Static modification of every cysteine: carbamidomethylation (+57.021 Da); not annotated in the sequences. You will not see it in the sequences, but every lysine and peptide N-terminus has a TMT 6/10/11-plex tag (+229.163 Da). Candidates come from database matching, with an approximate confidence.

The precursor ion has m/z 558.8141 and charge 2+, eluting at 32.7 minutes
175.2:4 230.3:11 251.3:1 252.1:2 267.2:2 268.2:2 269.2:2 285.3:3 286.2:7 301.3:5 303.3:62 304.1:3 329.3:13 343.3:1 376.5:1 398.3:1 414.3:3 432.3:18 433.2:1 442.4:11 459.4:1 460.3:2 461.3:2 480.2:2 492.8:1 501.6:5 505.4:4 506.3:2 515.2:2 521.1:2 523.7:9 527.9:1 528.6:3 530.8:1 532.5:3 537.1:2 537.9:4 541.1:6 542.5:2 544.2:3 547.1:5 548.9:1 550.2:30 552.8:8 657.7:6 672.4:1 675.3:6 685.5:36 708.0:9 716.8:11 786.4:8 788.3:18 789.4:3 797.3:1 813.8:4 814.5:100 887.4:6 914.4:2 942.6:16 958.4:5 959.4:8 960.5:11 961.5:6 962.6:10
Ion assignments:
175.2 y1
303.3 y2
432.3 y3
675.3 y5
788.3 y6
329.3 b1
442.4 b2
685.5 b4
814.5 b5
942.6 b6
285.3 y2-H2O
286.2 y2-NH3
301.3 a1
550.2 p-H2O++
433.2 y3 isotope
789.4 y6 isotope
Candidate: VLNEEQR
ID confidence: fairly high, 90%
PTMs: only the fixed ones
Elemental formula: C44[13C]4H82N13[15N]O16
Explained intensity: 64%
Bond coverage: 5 of 6
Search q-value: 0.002
Neutral mass: 1115.614 Da

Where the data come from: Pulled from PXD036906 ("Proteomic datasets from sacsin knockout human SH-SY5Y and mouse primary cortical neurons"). The sample comes from Mus musculus. Enzyme used for proteolysis: trypsin. Fragment ions were generated by CID. MS2 resolution: low (0.5 m/z tolerance).